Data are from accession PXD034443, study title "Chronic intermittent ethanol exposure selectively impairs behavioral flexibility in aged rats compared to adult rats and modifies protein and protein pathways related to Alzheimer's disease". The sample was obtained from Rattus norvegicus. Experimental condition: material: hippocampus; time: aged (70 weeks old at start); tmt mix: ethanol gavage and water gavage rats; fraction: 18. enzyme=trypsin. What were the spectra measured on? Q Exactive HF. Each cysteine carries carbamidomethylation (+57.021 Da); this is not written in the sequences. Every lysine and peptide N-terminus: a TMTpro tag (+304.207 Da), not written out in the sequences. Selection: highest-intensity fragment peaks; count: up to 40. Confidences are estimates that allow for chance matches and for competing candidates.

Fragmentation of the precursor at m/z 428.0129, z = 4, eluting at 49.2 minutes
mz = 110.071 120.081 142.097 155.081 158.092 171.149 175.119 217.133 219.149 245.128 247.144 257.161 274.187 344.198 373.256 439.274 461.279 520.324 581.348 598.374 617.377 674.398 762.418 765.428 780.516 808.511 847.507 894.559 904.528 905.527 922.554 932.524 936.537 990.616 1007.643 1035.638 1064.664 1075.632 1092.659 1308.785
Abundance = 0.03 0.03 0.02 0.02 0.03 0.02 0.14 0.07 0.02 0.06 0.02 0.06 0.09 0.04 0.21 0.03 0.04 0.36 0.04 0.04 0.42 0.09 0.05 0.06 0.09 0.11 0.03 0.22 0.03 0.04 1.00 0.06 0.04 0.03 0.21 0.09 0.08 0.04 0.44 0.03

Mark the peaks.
[(175.12, "y1"), (274.19, "y2"), (373.26, "y3"), (520.32, "y4"), (617.38, "y5"), (674.40, "y6"), (598.37, "b2"), (808.51, "b4"), (922.55, "b5"), (1035.64, "b6"), (1092.66, "b7"), (158.09, "y1-NH3"), (257.16, "y2-NH3"), (581.35, "b2-NH3"), (905.53, "b5-NH3"), (1075.63, "b7-NH3"), (780.52, "a4"), (894.56, "a5"), (1007.64, "a6"), (1064.66, "a7"), (155.08, "internal GP"), (217.13, "internal PF-CO"), (219.15, "internal FV-CO"), (245.13, "internal PF"), (247.14, "internal FV"), (344.20, "internal PFV"), (110.07, "imm H"), (120.08, "imm F")]

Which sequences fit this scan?
- HRPLNLGPFVVR | 99%

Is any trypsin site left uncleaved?
Zero missed sites.

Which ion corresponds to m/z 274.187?
Ion y2 is the peak at m/z 274.187: the last 2 residues (VR), charge 1+.

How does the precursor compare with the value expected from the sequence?
The error is +0.2 ppm, given a calculated m/z of 428.0128.

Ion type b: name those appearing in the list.
b2, b4, b5, b6 and b7.